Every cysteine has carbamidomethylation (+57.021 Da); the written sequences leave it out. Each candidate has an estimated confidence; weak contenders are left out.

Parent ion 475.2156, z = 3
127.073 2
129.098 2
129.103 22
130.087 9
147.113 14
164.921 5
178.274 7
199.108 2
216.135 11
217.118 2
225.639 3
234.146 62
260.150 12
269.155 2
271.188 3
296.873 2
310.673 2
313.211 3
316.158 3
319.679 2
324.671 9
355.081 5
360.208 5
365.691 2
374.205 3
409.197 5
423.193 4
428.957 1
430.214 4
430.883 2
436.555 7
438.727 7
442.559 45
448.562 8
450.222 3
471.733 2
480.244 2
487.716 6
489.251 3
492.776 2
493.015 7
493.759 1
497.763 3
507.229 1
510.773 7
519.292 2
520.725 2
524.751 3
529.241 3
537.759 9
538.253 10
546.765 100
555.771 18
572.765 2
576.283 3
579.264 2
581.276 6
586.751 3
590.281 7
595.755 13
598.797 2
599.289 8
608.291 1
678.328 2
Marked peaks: 129.10 = y(1)-H2O+, 130.09 = y(1)-NH3+, 147.11 = y(1)+, 216.14 = y(2)-H2O+, 217.12 = y(2)-NH3+, 225.64 = b(3)++, 234.15 = y(2)+, 260.15 = b(4)-H3PO4++, 313.21 = b(2)+, 324.67 = b(5)-H3PO4++, 374.21 = b(6)-H3PO4++, 423.19 = b(6)++, 438.73 = b(7)-H3PO4++, 442.56 = p-H3PO4+++, 450.22 = y(4)+, 487.72 = b(7)++, 489.25 = b(8)-H3PO4++, 507.23 = y(9)-H3PO4++, 519.29 = b(4)-H3PO4+, 546.77 = b(9)-H3PO4++, 579.26 = y(5)+, 586.75 = b(9)-H2O++, 590.28 = b(10)-H3PO4++, 595.76 = b(9)++, 678.33 = y(6)+
Rank 1: RRHS[Phospho]EVETDSK (prob. 99%)
Theoretical neutral mass: 1422.6253 Da | Bonds covered: 7 of 10 | Observed mass: 1422.625 Da | Residues whose order the peaks leave open: S4-E5, T8-D9

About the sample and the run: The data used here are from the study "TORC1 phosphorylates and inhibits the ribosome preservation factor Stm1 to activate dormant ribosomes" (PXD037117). Species in the dataset: Saccharomyces cerevisiae and Homo sapiens. Sample conditions: extract: phosphopeptides (Fe(III)-IMAC enrichment). Source instrument: Orbitrap Fusion Lumos.